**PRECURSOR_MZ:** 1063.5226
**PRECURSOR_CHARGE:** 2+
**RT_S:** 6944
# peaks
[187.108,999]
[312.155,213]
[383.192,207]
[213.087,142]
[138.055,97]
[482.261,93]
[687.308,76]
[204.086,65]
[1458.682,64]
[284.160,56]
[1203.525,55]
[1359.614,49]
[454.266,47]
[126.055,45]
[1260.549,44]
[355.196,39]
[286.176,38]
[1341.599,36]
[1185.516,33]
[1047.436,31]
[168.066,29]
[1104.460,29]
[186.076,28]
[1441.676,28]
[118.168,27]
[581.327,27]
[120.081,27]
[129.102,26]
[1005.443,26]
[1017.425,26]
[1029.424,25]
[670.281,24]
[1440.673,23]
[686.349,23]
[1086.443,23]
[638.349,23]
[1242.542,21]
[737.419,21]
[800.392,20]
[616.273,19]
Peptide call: SVGAADGSSWEGVGVVPDVAVPA [0.90]
Modifications: none | Chemical formula: C93H144N24O33 | Theoretical neutral mass: 2125.0328 Da | Precursor mass error: -1.0 ppm | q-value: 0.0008 | Residues the ladder does not order: S1-V2, G3-E11, P17-A20, V21-A23
Interpreted peaks:
- 187.11: b2+
- 213.09: int(PD)
- 286.18: y3+
- 312.16: int(VPD)
- 383.19: int(PDVA)
- 482.26: int(PDVAV)
- 1029.42: b11-H2O+
- 1047.44: b11+
- 1086.44: b12-H2O+
- 1104.46: b12+
- 1185.52: b13-H2O+
- 1203.53: b13+
- 1242.54: b14-H2O+
- 1260.55: b14+
- 1341.60: b15-H2O+
- 1359.61: b15+
- 1440.67: b16-H2O+
- 1441.68: b16-H2O+ 13C
- 1458.68: b16+

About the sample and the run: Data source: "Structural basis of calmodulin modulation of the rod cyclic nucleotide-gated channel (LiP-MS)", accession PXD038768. Biological source: Bos taurus. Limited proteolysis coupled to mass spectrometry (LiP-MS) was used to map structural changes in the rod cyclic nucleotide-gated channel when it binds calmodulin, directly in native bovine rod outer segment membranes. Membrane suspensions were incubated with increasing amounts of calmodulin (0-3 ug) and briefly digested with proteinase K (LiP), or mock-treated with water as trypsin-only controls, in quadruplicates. Cleavage enzyme: trypsin. These are HCD spectra acquired on Orbitrap Exploris 480.